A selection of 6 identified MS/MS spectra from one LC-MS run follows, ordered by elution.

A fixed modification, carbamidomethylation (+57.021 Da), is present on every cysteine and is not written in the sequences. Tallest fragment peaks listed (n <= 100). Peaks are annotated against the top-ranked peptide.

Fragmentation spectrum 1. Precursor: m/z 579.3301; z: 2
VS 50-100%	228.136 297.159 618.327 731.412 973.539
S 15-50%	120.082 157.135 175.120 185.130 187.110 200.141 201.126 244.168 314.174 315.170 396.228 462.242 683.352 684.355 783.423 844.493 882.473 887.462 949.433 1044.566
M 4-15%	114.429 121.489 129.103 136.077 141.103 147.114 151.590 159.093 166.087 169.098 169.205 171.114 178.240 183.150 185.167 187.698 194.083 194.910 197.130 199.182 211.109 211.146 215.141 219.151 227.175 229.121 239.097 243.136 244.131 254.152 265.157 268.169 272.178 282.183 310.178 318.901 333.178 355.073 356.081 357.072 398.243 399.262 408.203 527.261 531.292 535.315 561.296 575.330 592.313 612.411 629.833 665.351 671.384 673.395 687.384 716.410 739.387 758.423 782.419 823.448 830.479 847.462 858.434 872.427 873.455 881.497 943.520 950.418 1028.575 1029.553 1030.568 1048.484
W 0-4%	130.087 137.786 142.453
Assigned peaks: 175.12 -> y1+ +R; 531.29 -> y4+ +NLE; 618.33 -> y5+ +S; 731.41 -> y6+ +I; 844.49 -> y7+ +L; 973.54 -> y8+ +E; 185.13 -> b2+ +LA; 314.17 -> b3+ +E; 157.14 -> a2+; 297.16 -> internal ISN-H2O; 315.17 -> internal ISN
Suggested sequence: LAELISNLER
Assignment confidence: 0.99
Protein's organism: Caenorhabditis elegans
Looks chimeric with: KVIISAPSADAPMFVVGVNHEK, 4+, precursor 578.06. Ions: 147.11 -> y1+; 527.26 -> y4+; 612.41 -> b6+; 683.35 -> y6+; 782.42 -> y7+; 881.50 -> y8+

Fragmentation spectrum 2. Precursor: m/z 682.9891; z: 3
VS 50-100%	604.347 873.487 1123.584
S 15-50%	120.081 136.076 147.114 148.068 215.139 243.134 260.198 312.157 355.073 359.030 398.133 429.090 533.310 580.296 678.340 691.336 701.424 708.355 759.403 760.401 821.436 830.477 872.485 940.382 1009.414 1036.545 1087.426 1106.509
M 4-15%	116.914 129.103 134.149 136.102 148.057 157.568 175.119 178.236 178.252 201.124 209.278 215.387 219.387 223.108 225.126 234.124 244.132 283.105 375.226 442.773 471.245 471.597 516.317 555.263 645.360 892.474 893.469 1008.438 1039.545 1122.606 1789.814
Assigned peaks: 147.11 -> y1+ +K; 580.30 -> y6+; 708.36 -> y7+ +Q; 821.44 -> y8+ +I; 892.47 -> y9+ +A; 1039.55 -> y10+ +F; 201.12 -> b2+ +VT; 129.10 -> y1-H2O+; 691.34 -> y7-NH3+; 120.08 -> imm(F)
Suggested sequence: VTSM(ox)DSELEFAIQSSTTGK
Assignment confidence: 0.90
Protein's organism: Caenorhabditis elegans

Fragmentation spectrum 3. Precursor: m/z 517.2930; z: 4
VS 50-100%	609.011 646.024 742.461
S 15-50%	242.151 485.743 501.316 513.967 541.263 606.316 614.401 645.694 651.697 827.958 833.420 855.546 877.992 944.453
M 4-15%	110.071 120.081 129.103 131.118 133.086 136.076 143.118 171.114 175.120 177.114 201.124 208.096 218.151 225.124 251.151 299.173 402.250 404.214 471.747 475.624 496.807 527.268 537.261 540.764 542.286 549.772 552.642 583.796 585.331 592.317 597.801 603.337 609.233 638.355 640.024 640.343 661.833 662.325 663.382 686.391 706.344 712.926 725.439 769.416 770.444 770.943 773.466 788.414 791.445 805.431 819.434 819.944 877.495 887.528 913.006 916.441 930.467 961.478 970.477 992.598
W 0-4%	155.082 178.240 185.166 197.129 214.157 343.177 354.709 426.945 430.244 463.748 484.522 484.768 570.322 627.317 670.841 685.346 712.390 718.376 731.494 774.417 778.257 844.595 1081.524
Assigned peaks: 175.12 -> y1+ +R; 402.25 -> y3+ +NI; 501.32 -> y4+ +V; 614.40 -> y5+ +L; 742.46 -> y6+ +Q; 855.55 -> y7+ +L; 992.60 -> y8+ +H; 496.81 -> y8++; 712.93 -> y11++ +RYI; 475.62 -> y11+++; 770.44 -> y12++ +D; 513.97 -> y12+++; 827.96 -> y13++ +D; 877.50 -> y14++ +V; 585.33 -> y14+++; 913.01 -> y15++ +A; 609.01 -> y15+++; 651.70 -> y16+++ +Q; 242.15 -> b2+ +IQ; 961.48 -> b8+; 606.32 -> b10++ +IH; 725.44 -> y6-NH3+; 225.12 -> b2-NH3+; 944.45 -> b8-NH3+; 597.80 -> b10-NH3++; 718.38 -> b12-NH3++; 774.42 -> b13-H2O++; 214.16 -> a2+; 143.12 -> internal AV-CO; 171.11 -> internal AV; 251.15 -> internal IH; 299.17 -> internal QAV; 570.32 -> internal RYIH; 110.07 -> imm(H); 136.08 -> imm(Y); 770.94 -> y12++ isotope; 877.99 -> y14++ isotope
Suggested sequence: IQAVDDRYIHLQLVNIR
Assignment confidence: 0.99
Protein's organism: Caenorhabditis elegans

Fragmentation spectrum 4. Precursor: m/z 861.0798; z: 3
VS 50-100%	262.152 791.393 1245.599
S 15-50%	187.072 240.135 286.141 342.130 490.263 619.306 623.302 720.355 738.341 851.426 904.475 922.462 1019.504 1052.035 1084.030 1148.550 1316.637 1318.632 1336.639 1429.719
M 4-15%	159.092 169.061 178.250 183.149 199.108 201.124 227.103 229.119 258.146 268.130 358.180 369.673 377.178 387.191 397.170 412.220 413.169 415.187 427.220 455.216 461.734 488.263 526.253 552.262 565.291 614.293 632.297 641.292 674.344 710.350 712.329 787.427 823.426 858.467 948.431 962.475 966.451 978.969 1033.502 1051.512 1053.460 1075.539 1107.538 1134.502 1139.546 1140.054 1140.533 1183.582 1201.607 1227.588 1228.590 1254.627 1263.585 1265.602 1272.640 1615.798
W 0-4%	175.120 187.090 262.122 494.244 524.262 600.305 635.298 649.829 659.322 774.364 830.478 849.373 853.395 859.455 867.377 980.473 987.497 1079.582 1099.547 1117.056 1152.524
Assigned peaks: 175.12 -> y1+ +R; 262.15 -> y2+ +S; 377.18 -> y3+ +D; 490.26 -> y4+ +L; 619.31 -> y5+ +E; 720.36 -> y6+ +T; 791.39 -> y7+ +A; 904.48 -> y8+ +L; 1019.50 -> y9+ +D; 1148.55 -> y10+ +E; 1245.60 -> y11+ +P; 623.30 -> y11++; 1316.64 -> y12+ +A; 1429.72 -> y13+ +L; 1615.80 -> y14+ +W; 978.97 -> y17++ +M(ox)GH; 1084.03 -> y19++ +PI; 187.07 -> b2+ +EG; 286.14 -> b3+ +V; 415.19 -> b4+ +E; 1152.52 -> b10+; 1265.60 -> b11+ +L; 1336.64 -> b12+ +A; 774.36 -> y7-NH3+; 387.19 -> y7-H2O++; 1227.59 -> y11-H2O+; 614.29 -> y11-H2O++; 1052.04 -> y19-CH4SO++; 1139.55 -> y20-H2O++; 169.06 -> b2-H2O+; 268.13 -> b3-H2O+; 397.17 -> b4-H2O+; 948.43 -> b9-H2O+; 1134.50 -> b10-H2O+; 1201.61 -> b11-CH4SO+; 1272.64 -> b12-CH4SO+; 1318.63 -> b12-H2O+; 258.15 -> a3+; 199.11 -> internal EP-CO; 201.12 -> internal VE-CO; 227.10 -> internal EP; 229.12 -> internal VE; 342.13 -> internal PED; 358.18 -> internal PIM(ox); 413.17 -> internal APED; 455.22 -> internal PEDL; 526.25 -> internal PEDLA; 552.26 -> internal PIM(ox)GH; 738.34 -> internal PIM(ox)GHW; 159.09 -> imm(W); 1140.05 -> y20-H2O++ isotope; 1228.59 -> y11-H2O+ isotope
Suggested sequence: EGVEPIM(ox)GHWLAPEDLATELDSR
Assignment confidence: 0.99
Protein's organism: Caenorhabditis elegans

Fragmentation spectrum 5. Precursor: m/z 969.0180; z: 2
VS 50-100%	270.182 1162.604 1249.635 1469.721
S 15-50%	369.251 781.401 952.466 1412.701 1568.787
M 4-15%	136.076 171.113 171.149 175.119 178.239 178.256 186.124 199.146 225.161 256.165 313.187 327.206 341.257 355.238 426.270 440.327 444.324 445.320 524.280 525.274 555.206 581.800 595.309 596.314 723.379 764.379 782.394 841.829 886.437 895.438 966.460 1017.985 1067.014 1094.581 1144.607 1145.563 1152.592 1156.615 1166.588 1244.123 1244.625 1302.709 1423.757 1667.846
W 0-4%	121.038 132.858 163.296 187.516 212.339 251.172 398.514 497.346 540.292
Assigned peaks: 175.12 -> y1+ +R; 540.29 -> y4+ +AFF; 781.40 -> y7+ +PGS; 895.44 -> y8+ +N; 952.47 -> y9+ +G; 1162.60 -> y11+ +PL; 581.80 -> y11++; 1249.64 -> y12+ +S; 1412.70 -> y13+ +Y; 1469.72 -> y14+ +G; 1568.79 -> y15+ +V; 1667.85 -> y16+ +V; 171.11 -> b2+ +GI; 270.18 -> b3+ +V; 369.25 -> b4+ +V; 764.38 -> y7-NH3+; 1145.56 -> y11-NH3+; 341.26 -> a4+; 171.15 -> internal VV-CO; 199.15 -> internal VV; 256.17 -> internal VVG; 136.08 -> imm(Y)
Suggested sequence: GIVVVGYSPLGNPGSAFFR
Assignment confidence: 0.99
Protein's organism: Caenorhabditis elegans

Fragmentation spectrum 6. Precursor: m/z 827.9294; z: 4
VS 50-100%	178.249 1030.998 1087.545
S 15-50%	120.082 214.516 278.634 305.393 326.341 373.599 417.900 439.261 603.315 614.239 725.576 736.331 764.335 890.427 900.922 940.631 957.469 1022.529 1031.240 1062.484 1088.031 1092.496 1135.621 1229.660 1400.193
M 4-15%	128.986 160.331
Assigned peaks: 603.32 -> y5+; 890.43 -> y8+ +ASE; 1062.48 -> y10+ +GD; 900.92 -> y16++; 957.47 -> y17++ +I; 1031.00 -> y18++ +F; 1087.55 -> y19++ +L; 1400.19 -> y25++; 1135.62 -> b11+; 120.08 -> imm(F)
Suggested sequence: AIDPIIDLGNLLFIDREPIQGDASEGLEER
Assignment confidence: 0.90
Protein's organism: Caenorhabditis elegans

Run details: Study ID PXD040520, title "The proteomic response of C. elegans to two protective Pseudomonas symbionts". The biological material was derived from Caenorhabditis elegans. About 1,500 worms per replicate were lysed with SDS/guanidinium buffer, sonicated with glass beads, reduced, alkylated and digested by SP3. Label-free DDA HCD nanoLC-MS/MS used a 2 h gradient on a 50 cm C18 column with an Orbitrap Fusion Lumos. The sample: material: whole body; genotype: wild type; treatment: Escherichia coli OP50 (control); time: 12 h post L4 (young adult); medium: peptone-free medium plates. Peptides were generated by digestion with trypsin. Setup: Orbitrap Fusion Lumos, HCD.